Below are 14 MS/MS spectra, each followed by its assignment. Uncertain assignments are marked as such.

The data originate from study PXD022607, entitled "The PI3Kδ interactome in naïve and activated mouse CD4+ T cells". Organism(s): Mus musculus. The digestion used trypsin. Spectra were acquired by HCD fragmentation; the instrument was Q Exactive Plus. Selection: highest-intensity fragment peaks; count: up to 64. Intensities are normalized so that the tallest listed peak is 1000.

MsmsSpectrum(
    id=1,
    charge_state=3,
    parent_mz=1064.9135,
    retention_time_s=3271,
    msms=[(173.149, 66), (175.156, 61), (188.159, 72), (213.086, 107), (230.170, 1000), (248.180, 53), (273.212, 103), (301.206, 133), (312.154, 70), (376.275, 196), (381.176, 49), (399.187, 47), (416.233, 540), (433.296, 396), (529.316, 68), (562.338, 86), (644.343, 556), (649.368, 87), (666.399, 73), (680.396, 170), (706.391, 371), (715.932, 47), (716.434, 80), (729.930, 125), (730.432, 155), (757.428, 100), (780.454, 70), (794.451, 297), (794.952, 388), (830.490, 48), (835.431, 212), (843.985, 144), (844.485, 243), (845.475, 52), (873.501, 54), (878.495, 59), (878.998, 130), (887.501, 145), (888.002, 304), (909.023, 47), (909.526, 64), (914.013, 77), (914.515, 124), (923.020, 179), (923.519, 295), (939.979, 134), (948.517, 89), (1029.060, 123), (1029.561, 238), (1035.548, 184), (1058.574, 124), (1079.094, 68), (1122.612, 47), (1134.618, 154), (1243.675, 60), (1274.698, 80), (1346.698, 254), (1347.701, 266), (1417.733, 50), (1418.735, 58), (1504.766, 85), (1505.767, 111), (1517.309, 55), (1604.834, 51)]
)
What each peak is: {"int(PD)": 213.086, "cleaved tag": 230.170, "a1": 273.212, "b1": 301.206, "int(PDV)": 312.154, "y1": 376.275, "int(PDVS)": 399.187, "b2": 416.233, "y2": 433.296, "b3": 529.316, "y3": 562.338, "b4": 644.343, "y4": 649.368, "b9^2": 680.396, "y5": 706.391, "b10^2": 729.930, "b10^2 isotope": 730.432, "b5": 757.428, "b11^2": 794.451, "b11^2 isotope": 794.952, "y6": 835.431, "b12^2": 843.985, "b12^2 isotope": 844.485, "b13-H2O^2": 878.495, "b13-H2O^2 isotope": 878.998, "b13^2": 887.501, "b13^2 isotope": 888.002, "b14-H2O^2": 914.013, "b14-NH3^2": 914.515, "b14^2": 923.020, "b14^2 isotope": 923.519, "y7": 948.517, "b16^2": 1029.060, "b16^2 isotope": 1029.561, "y8": 1035.548, "precursor-NH3^3": 1058.574, "y9": 1134.618, "y11": 1346.698, "y11 isotope": 1347.701, "y12": 1417.733, "y12 isotope": 1418.735, "y13": 1504.766, "y13 isotope": 1505.767}
Candidate sequences:
- [TMT6plex]-ADLDISGTK[TMT6plex]VEVSAPDVSIEGSEGK[TMT6plex] via the M+2 peak: high, 99%
Protein match: AHNAK nucleoprotein (Ahnak, E9Q616)

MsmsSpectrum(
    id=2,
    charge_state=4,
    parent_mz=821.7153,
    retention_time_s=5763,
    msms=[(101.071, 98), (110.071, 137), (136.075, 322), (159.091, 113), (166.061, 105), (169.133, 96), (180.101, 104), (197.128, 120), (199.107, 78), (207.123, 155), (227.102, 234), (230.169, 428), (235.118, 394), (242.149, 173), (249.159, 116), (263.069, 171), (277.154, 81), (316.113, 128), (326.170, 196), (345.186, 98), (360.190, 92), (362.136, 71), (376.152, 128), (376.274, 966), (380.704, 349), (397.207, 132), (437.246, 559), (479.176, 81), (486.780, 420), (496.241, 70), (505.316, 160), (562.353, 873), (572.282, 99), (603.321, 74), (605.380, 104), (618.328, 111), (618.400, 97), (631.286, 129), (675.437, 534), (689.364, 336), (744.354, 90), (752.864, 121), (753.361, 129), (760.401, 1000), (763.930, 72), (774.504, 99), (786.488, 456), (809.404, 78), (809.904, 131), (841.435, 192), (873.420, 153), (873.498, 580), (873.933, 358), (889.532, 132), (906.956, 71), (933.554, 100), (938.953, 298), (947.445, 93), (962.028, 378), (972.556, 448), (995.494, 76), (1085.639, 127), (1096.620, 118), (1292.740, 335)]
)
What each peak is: {"H immonium": 110.071, "Y immonium": 136.075, "cleaved tag": 230.169, "int(PEV)": 326.170, "int(PVY)": 360.190, "y1": 376.274, "int(PEVA)": 397.207, "y2": 505.316, "b4": 618.328, "y3": 618.400, "b5": 689.364, "b6": 760.401, "y11^2": 763.930, "y5": 786.488, "y6": 933.554, "y15^2": 962.028, "b8": 972.556, "b9": 1085.639, "y7": 1096.620, "y9": 1292.740}
Candidate sequences:
- [TMT6plex]-TESAAALVIYLPEVAPHPVYFPALEK[TMT6plex]: high, 99%

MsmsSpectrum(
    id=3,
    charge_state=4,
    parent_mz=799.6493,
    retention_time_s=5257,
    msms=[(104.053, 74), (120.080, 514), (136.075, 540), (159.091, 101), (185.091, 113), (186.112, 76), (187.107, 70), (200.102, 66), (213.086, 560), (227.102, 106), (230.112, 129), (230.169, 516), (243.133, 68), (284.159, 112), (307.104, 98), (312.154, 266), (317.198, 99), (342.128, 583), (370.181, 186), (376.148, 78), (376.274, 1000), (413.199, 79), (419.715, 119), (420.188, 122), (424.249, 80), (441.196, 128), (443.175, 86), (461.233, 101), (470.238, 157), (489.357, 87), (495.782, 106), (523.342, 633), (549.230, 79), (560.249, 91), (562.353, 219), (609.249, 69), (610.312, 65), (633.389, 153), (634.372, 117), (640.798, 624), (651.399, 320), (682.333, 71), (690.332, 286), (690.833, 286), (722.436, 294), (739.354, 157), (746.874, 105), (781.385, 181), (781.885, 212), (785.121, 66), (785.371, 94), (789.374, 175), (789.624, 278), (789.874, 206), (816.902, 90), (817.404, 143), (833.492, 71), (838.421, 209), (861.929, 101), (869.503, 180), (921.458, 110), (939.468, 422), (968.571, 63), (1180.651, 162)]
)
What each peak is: {"M immonium": 104.053, "F immonium": 120.080, "Y immonium": 136.075, "int(PD-CO)": 185.091, "int(AQ)": 200.102, "int(PD)": 213.086, "int(PE)": 227.102, "int(SAA)": 230.112, "cleaved tag": 230.169, "int(PDV)": 312.154, "int(PED)": 342.128, "b4^2": 370.181, "int(YPD)": 376.148, "y1": 376.274, "b5^2": 419.715, "b1": 424.249, "int(PEDV)": 441.196, "int(TPED)": 443.175, "b6-H2O^2": 461.233, "b6^2": 470.238, "y2": 523.342, "b3": 610.312, "y3-H2O": 633.389, "y3-NH3": 634.372, "b9^2": 640.798, "y3": 651.399, "b10^2": 690.332, "b10^2 isotope": 690.833, "y4": 722.436, "b4": 739.354, "b11^2": 746.874, "b12-H2O^2": 781.385, "b12-H2O^2 isotope": 781.885, "b13-H2O^2": 816.902, "b13-H2O^2 isotope": 817.404, "b5": 838.421, "y5": 869.503, "b6-H2O": 921.458, "b6": 939.468, "y6": 968.571, "y8": 1180.651}
Candidate sequences:
- [TMT6plex]-H[Carbamidomethyl]GEEVTPEDVLSAAMYPDVFAQFK[TMT6plex]: medium, 70%

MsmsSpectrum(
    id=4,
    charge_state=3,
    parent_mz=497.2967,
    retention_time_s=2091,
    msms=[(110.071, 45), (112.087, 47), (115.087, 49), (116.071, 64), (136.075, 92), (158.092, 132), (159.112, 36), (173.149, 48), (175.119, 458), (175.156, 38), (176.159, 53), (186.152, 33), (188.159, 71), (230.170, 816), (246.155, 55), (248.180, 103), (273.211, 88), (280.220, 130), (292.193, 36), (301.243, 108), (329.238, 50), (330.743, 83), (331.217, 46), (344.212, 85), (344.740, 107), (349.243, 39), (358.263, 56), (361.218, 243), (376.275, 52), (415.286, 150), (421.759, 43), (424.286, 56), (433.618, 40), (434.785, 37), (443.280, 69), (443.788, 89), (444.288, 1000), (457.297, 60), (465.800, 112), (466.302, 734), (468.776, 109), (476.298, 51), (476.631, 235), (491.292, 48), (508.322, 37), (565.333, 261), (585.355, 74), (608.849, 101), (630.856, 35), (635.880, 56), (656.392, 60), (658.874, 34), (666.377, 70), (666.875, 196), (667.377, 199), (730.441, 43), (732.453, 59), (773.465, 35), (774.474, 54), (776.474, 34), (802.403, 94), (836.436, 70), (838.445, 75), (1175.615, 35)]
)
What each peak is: {"R-NH3 immonium": 112.087, "y1-NH3": 158.092, "y1": 175.119, "cleaved tag": 230.170, "b1": 331.217, "b2^2": 344.740, "y3": 361.218, "b4-H2O^2": 434.785, "b4^2": 443.788, "precursor-H2O^3": 491.292, "b6^2": 565.333, "b7^2": 608.849, "y7": 802.403}
Candidate sequences:
- [TMT6plex]-TK[TMT6plex]PTQN[Deamidated]SVR: medium, 80%
- [TMT6plex]-TK[TMT6plex]PTQ[Deamidated]NSVR: very low, 15%
The fragments leave the site open.

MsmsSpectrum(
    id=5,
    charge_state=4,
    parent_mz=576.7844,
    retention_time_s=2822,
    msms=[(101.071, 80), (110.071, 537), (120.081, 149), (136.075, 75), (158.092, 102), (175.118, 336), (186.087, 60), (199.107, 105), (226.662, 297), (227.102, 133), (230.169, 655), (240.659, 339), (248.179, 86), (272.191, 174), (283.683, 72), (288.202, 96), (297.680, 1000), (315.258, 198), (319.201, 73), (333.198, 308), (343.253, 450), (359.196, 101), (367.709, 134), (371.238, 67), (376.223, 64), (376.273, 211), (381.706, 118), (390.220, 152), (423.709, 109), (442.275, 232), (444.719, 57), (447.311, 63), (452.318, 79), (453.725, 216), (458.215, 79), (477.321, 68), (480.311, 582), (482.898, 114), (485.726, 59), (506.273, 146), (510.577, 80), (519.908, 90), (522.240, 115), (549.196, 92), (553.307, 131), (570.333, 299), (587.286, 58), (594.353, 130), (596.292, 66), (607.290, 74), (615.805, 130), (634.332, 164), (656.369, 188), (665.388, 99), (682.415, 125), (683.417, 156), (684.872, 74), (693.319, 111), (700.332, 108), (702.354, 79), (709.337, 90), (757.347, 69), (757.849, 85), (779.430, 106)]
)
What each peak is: {"Q immonium": 101.071, "H immonium": 110.071, "y1-NH3": 158.092, "y1": 175.118, "int(NA)": 186.087, "cleaved tag": 230.169, "b2^2": 240.659, "y2": 288.202, "b3^2": 297.680, "a1": 315.258, "b4^2": 333.198, "b1": 343.253, "y3-CH4SO": 371.238, "b5-NH3^2": 381.706, "b5^2": 390.220, "y4-CH4SO": 442.275, "a2": 452.318, "b2": 480.311, "y4": 506.273, "b7^2": 522.240, "y5-CH4SO": 570.333, "b3": 594.353, "y5": 634.332, "b4": 665.388, "y6-CH4SO": 683.417, "b5": 779.430}
Candidate sequences:
- [TMT6plex]-IHNANPELTDGQIQAM[Oxidation]LR, carrying a calcium ion in place of two protons (+37.947 Da) at an undetermined site: fairly high, 90%
Protein match: Acetyl-CoA carboxylase 1 (Acaca, Q5SWU9)

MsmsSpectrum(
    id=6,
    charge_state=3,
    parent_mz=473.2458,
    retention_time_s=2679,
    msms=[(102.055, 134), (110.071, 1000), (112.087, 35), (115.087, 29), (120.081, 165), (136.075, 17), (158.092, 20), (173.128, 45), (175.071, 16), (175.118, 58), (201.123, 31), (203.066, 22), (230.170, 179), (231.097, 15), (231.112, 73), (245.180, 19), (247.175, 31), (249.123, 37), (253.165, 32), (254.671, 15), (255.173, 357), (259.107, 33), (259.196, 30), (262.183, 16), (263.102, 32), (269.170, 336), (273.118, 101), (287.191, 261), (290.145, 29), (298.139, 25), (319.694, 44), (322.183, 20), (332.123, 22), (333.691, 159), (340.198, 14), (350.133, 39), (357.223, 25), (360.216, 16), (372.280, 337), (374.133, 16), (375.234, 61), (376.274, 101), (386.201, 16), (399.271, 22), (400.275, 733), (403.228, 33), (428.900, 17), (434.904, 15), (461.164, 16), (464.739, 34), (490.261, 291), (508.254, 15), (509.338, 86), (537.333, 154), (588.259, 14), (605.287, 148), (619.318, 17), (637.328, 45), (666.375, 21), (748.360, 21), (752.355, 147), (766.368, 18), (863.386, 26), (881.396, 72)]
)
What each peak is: {"E immonium": 102.055, "H immonium": 110.071, "R-NH3 immonium": 112.087, "F immonium": 120.081, "int(SL-CO)": 173.128, "int(DS-CO)": 175.071, "int(SL)": 201.123, "int(DS)": 203.066, "cleaved tag": 230.170, "a1": 259.196, "int(FD)": 263.102, "b3^2": 269.170, "y2-NH3": 273.118, "b1": 287.191, "y2": 290.145, "int(FDS-H2O)": 332.123, "b4^2": 333.691, "int(FDS)": 350.133, "int(SLR)": 357.223, "a2": 372.280, "y3-NH3": 386.201, "b2": 400.275, "y3": 403.228, "b6^2": 464.739, "y4": 490.261, "b7^2": 508.254, "a3": 509.338, "b3": 537.333, "y5-NH3": 588.259, "y5": 605.287, "b4": 666.375, "y6": 752.355, "y7-H2O": 863.386, "y7": 881.396}
Candidate sequences:
- [TMT6plex]-GLHEFDSLRD: high, 99%

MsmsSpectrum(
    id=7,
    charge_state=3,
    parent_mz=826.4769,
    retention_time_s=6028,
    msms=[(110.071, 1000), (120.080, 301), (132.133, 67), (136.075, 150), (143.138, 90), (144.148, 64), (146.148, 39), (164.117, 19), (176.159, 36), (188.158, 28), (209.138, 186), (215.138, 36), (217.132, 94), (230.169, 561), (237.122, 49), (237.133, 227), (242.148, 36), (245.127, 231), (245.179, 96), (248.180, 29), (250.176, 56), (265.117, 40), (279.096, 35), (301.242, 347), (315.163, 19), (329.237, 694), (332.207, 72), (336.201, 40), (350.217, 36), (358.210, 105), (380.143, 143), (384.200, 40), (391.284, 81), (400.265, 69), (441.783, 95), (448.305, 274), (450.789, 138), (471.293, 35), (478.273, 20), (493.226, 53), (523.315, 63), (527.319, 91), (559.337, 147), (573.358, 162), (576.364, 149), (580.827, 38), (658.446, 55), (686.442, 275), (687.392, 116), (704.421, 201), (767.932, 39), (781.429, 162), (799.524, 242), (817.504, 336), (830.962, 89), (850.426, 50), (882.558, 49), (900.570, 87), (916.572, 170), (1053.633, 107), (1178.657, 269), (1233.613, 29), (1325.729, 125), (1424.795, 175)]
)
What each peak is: {"H immonium": 110.071, "F immonium": 120.080, "Y immonium": 136.075, "int(HV-CO)": 209.138, "int(LT)": 215.138, "int(PF-CO)": 217.132, "cleaved tag": 230.169, "int(TY-CO)": 237.122, "int(HV)": 237.133, "int(IQ)": 242.148, "int(PF)": 245.127, "int(TY)": 265.117, "int(YD)": 279.096, "a1": 301.242, "b1": 329.237, "int(IHV)": 350.217, "int(PFI)": 358.210, "int(TYD)": 380.143, "int(PFIL)": 471.293, "int(HVIQ)": 478.273, "int(LTYD)": 493.226, "b3": 573.358, "y8^2": 576.364, "a4": 658.446, "b4": 686.442, "b5": 799.524, "b6-H2O": 882.558, "b6": 900.570, "b8": 1178.657, "b9": 1325.729}
Candidate sequences:
- [TMT6plex]-VPFILTYDFIHVIQQGK[TMT6plex] via the M+1 peak: very low, 25%
- [TMT6plex]-VPFILTYDFIHVIQ[Deamidated]QGK[TMT6plex]: very low, 20%
- [TMT6plex]-VPFILTYDFIHVIQQ[Deamidated]GK[TMT6plex]: very low, 15%

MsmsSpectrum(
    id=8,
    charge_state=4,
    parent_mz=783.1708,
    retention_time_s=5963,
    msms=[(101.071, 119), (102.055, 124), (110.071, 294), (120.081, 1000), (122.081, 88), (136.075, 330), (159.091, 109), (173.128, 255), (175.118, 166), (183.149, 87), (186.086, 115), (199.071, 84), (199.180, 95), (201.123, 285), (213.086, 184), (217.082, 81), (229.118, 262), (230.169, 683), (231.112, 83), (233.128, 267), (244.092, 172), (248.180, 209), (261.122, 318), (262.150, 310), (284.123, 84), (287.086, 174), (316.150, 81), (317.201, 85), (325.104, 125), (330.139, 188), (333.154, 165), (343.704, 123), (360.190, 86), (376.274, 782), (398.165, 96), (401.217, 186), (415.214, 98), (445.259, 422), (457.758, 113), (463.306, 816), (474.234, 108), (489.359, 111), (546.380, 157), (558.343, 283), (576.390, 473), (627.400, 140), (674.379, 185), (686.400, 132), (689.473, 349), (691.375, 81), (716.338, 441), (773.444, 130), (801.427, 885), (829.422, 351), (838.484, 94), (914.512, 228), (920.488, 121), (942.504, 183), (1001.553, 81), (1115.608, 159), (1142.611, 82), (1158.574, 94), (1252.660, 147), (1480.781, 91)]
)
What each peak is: {"Q immonium": 101.071, "E immonium": 102.055, "H immonium": 110.071, "F immonium": 120.081, "Y immonium": 136.075, "y1": 175.118, "cleaved tag": 230.169, "y2": 262.150, "b1": 317.201, "int(PYV)": 360.190, "b2": 445.259, "int(PYVN)": 474.234, "b3": 558.343, "y6": 674.379, "b4": 686.400, "y7": 773.444, "b5": 801.427, "b6": 914.512, "y9": 1001.553, "y10": 1115.608, "b8": 1142.611, "y11": 1252.660}
Candidate sequences:
- [TMT6plex]-SQLQDLVEFPYVNLHNEVVGIIESR via the M+2 peak: medium, 65%
- [TMT6plex]-SQLQDLVEFPYVN[Deamidated]LHNEVVGIIESR via the M+1 peak: very low, 35%
Deamidation and a 13C precursor both add about 1 Da.
Protein match: Nuclear pore complex protein Nup160 (Nup160, Q9Z0W3)

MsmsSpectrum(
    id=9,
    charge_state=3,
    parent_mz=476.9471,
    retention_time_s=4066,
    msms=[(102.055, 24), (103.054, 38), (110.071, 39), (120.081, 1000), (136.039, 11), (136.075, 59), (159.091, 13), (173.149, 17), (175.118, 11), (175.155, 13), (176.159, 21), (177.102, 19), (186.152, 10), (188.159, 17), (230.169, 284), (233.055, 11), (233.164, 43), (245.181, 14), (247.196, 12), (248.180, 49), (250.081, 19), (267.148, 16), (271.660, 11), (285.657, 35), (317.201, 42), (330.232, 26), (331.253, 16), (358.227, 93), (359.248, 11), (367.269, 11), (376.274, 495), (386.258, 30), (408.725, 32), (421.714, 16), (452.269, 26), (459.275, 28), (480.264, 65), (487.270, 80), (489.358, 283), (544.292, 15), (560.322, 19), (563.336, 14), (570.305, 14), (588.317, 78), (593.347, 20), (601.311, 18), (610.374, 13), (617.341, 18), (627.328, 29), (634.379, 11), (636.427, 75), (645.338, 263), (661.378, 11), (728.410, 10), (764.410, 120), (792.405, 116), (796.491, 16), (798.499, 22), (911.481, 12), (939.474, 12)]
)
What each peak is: {"E immonium": 102.055, "F immonium": 120.081, "cleaved tag": 230.169, "y2^2": 245.181, "a1": 330.232, "b1": 358.227, "y1-NH3": 359.248, "y1": 376.274, "a2": 459.275, "b2": 487.270, "y2": 489.358, "a3": 560.322, "b3-H2O": 570.305, "b3": 588.317, "a4": 617.341, "b4-H2O": 627.328, "y3": 636.427, "b4": 645.338, "a5": 764.410, "b5": 792.405, "a6": 911.481, "b6": 939.474}
Candidate sequences:
- [TMT6plex]-QETGFFLK[TMT6plex] via the M+1 peak: high, 99%

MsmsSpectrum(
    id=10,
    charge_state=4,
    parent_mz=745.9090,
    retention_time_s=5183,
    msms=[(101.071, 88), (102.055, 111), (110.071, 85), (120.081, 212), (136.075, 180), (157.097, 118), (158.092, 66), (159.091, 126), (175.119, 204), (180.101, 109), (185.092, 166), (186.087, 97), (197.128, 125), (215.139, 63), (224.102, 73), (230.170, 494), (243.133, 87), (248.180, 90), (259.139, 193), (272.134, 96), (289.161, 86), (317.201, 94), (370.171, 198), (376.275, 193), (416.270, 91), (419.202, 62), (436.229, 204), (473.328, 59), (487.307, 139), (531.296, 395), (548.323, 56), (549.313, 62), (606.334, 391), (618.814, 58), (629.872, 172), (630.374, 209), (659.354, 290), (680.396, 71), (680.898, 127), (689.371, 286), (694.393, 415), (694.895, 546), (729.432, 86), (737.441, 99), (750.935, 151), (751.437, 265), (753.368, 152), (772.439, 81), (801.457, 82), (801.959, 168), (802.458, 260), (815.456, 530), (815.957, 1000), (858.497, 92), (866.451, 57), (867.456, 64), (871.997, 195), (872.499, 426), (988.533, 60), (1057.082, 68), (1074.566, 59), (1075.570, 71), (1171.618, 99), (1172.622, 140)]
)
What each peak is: {"Q immonium": 101.071, "E immonium": 102.055, "F immonium": 120.081, "y1-NH3": 158.092, "y1": 175.119, "cleaved tag": 230.170, "y2-NH3": 272.134, "y2": 289.161, "b1": 317.201, "int(PSGQ)": 370.171, "b2": 416.270, "y3-NH3": 419.202, "y3": 436.229, "b3": 531.296, "y4": 549.313, "y5": 606.334, "b7^2": 629.872, "b7^2 isotope": 630.374, "b4": 659.354, "y6-CH4SO": 689.371, "b8^2": 694.393, "b8^2 isotope": 694.895, "int(LEK[TMT6plex]E)": 729.432, "b9^2": 750.935, "b9^2 isotope": 751.437, "y6": 753.368, "b5": 772.439, "y7-CH4SO": 802.458, "b10^2": 815.456, "b10^2 isotope": 815.957, "y7": 866.451, "y7 isotope": 867.456, "b11^2": 871.997, "b11^2 isotope": 872.499, "y10-CH4SO": 1074.566, "y10-CH4SO isotope": 1075.570, "y11-CH4SO": 1171.618, "y11-CH4SO isotope": 1172.622}
Candidate sequences:
- [TMT6plex]-SVDQLEK[TMT6plex]EIELPSGQLM[Oxidation]GLFNR via the M+3 peak: fairly high, 95%
Protein match: RNA cytidine acetyltransferase (Nat10, Q8K224)

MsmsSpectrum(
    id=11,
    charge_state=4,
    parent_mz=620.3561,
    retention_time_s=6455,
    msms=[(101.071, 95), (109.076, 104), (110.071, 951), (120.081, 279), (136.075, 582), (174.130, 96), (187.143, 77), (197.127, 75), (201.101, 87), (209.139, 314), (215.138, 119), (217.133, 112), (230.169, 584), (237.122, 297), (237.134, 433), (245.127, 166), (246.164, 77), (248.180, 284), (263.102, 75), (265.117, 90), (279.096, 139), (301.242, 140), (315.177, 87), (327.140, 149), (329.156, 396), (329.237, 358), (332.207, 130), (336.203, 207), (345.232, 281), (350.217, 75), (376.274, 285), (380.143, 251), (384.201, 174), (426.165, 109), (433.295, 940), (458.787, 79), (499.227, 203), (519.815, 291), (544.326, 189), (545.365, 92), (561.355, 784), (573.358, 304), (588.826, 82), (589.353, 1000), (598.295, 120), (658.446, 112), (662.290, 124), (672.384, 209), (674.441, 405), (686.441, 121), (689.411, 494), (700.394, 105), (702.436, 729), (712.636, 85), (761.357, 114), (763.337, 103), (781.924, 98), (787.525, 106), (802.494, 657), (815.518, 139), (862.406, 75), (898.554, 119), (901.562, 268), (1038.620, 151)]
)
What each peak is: {"Q immonium": 101.071, "H immonium": 110.071, "F immonium": 120.081, "Y immonium": 136.075, "int(LT-CO)": 187.143, "int(LT-H2O)": 197.127, "int(VH-CO)": 209.139, "int(LT)": 215.138, "cleaved tag": 230.169, "int(TY-CO)": 237.122, "int(VH)": 237.134, "int(DF)": 263.102, "int(TY)": 265.117, "int(YD)": 279.096, "a1": 301.242, "b1": 329.237, "int(VHV)": 336.203, "int(HVI)": 350.217, "y1": 376.274, "int(TYD)": 380.143, "int(FVH)": 384.201, "int(YDF)": 426.165, "y2": 433.295, "int(DFVH)": 499.227, "y7^2": 519.815, "y3-NH3": 544.326, "y3": 561.355, "b3": 589.353, "y4-NH3": 672.384, "a4": 674.441, "y4": 689.411, "y10^2": 700.394, "b4": 702.436, "y11^2": 781.924, "a5": 787.525, "y5": 802.494, "b5": 815.518, "b6-H2O": 898.554, "y6": 901.562, "y7": 1038.620}
Candidate sequences:
- [TMT6plex]-VP[Oxidation]FILTYDFVHVIQQGK[TMT6plex]: medium, 70%

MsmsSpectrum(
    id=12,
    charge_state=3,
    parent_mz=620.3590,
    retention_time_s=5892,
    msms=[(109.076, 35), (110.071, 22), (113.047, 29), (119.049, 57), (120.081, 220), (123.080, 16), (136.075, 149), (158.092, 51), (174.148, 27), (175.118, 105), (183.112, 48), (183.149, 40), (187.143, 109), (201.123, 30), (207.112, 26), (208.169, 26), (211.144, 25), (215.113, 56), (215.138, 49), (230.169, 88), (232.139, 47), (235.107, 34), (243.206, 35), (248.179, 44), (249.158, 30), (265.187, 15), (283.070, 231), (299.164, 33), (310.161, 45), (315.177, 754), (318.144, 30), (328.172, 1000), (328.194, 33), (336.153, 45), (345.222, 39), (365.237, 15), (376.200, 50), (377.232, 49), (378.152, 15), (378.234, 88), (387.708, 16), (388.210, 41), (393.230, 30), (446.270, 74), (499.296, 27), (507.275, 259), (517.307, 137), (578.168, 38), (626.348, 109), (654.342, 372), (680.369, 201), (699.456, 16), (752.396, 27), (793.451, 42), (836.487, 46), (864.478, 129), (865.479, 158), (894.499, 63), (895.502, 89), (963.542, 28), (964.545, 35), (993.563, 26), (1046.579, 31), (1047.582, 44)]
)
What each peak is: {"F immonium": 120.081, "Y immonium": 136.075, "y1-NH3": 158.092, "y1": 175.118, "y2-NH3": 215.113, "cleaved tag": 230.169, "y2": 232.139, "int(YAT-H2O)": 318.144, "y3-NH3": 328.194, "int(YAT)": 336.153, "y3": 345.222, "a1": 365.237, "b1": 393.230, "y4": 446.270, "y5-H2O": 499.296, "b2": 507.275, "y5": 517.307, "a3": 626.348, "b3": 654.342, "y6": 680.369, "y7": 793.451, "a5": 836.487, "b5": 864.478, "b5 isotope": 865.479, "y8": 894.499, "y8 isotope": 895.502, "b6": 963.542, "b6 isotope": 964.545, "y9": 993.563, "b7-H2O": 1046.579, "b7-H2O isotope": 1047.582}
Candidate sequences:
- [TMT6plex]-YNFPLVTLYATLGR via the M+2 peak: fairly high, 90%
Protein match: Long-chain-fatty-acid--CoA ligase 4 (Acsl4, Q9QUJ7)

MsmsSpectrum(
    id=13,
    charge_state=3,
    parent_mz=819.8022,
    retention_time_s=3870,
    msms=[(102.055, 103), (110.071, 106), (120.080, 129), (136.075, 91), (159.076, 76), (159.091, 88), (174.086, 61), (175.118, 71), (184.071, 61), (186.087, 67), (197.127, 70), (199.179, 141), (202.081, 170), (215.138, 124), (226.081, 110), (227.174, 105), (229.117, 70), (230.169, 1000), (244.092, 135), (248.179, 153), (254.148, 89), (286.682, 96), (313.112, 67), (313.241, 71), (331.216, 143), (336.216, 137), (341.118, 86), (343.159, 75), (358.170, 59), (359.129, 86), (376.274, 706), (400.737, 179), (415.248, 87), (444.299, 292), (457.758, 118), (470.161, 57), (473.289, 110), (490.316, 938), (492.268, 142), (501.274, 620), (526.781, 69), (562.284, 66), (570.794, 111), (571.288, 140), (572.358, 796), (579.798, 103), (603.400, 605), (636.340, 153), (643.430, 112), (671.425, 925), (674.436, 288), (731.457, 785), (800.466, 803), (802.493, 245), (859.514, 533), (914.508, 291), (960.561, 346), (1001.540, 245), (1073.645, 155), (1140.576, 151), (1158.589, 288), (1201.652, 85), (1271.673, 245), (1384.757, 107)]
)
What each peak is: {"H immonium": 110.071, "int(TG)": 159.076, "int(NS-CO)": 174.086, "int(NS-H2O)": 184.071, "int(GAG)": 186.087, "int(LT-H2O)": 197.127, "int(II-CO)": 199.179, "int(NS)": 202.081, "int(LT)": 215.138, "int(II)": 227.174, "cleaved tag": 230.169, "y1": 376.274, "y2-NH3": 473.289, "y2": 490.316, "b8-H2O^2": 570.794, "b8-NH3^2": 571.288, "b8^2": 579.798, "y3": 603.400, "b9^2": 636.340, "y4": 674.436, "y5": 731.457, "y6": 802.493, "y7": 859.514, "y8": 960.561, "y9": 1073.645, "b9": 1271.673, "b10": 1384.757}
Candidate sequences:
- [TMT6plex]-VIQVENSHIILTGAGALNK[TMT6plex] + a sodium ion in place of a proton (+21.982 Da) (site open): fairly high, 90%
Protein match: Acetyl-CoA carboxylase 2 (Acacb, E9Q4Z2)

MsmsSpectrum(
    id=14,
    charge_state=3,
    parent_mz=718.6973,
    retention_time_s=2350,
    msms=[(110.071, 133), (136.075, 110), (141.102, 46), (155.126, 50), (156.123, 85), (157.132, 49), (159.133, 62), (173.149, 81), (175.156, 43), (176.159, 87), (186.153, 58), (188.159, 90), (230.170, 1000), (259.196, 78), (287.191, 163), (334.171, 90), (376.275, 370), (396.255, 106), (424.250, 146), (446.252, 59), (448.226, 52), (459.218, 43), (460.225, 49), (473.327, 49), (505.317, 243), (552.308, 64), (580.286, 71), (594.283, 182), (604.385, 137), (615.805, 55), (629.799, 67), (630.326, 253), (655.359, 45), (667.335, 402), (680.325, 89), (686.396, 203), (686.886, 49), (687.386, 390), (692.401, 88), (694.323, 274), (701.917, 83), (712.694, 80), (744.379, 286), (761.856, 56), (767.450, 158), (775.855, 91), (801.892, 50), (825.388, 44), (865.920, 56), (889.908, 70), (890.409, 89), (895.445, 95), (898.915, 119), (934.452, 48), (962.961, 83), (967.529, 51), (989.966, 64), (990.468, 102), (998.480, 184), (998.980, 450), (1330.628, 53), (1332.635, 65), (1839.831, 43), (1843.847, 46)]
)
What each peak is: no assignments
Candidate sequences: unknown